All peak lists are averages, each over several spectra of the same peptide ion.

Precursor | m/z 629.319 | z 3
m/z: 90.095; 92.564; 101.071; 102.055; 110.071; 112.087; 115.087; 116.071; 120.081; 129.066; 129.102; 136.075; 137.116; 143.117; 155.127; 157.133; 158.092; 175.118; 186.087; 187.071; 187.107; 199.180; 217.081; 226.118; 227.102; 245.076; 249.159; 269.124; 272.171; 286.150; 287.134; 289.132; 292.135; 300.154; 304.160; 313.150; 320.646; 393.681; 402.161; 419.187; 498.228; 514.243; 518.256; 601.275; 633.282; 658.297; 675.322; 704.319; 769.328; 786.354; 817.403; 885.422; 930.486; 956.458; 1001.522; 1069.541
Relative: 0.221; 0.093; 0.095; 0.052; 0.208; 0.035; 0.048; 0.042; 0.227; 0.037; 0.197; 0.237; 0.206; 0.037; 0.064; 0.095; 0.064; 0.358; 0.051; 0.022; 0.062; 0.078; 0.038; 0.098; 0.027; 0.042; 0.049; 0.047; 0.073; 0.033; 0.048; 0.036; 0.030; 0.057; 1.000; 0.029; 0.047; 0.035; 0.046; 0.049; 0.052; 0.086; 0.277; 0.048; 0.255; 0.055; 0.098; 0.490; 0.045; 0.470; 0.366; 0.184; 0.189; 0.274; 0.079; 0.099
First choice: KGCPQSGQVAIIADVDER, probability 99%
PTMs: none
Theoretical neutral mass: 1884.9364 Da
Share of listed intensity explained: 71%
Cleavages seen: 14 of 17
Organism: Escherichia coli
Order not fixed by the main ion series: K1-C3, P4-Q5
Fragment matches: y_1 175.12; y_2 304.16; y_3 419.19; y_4 518.26; y_5 633.28; y_6 704.32; y_7 817.40; y_8 930.49; y_9 1001.52; b_3 289.13; b_5 514.24; b_6 601.28; b_7 658.30; b_8 786.35; b_8++ 393.68; b_9 885.42; b_10 956.46; b_11 1069.54; y_1-NH3 158.09; y_2-H2O 286.15; y_2-NH3 287.13; y_3-NH3 402.16; b_6-H2O++ 292.14; b_7-H2O++ 320.65; b_8-NH3 769.33; internal GQ 186.09; internal AD 187.07; internal DE-CO 217.08; internal PQ 226.12; internal DE 245.08; internal IAD 300.15; internal PQS 313.15; internal PQSGQ 498.23; imm Q 101.07; imm E 102.06; imm R-NH3 112.09

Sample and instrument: The sample was sourced from Escherichia coli. Fragmentation was done with HCD.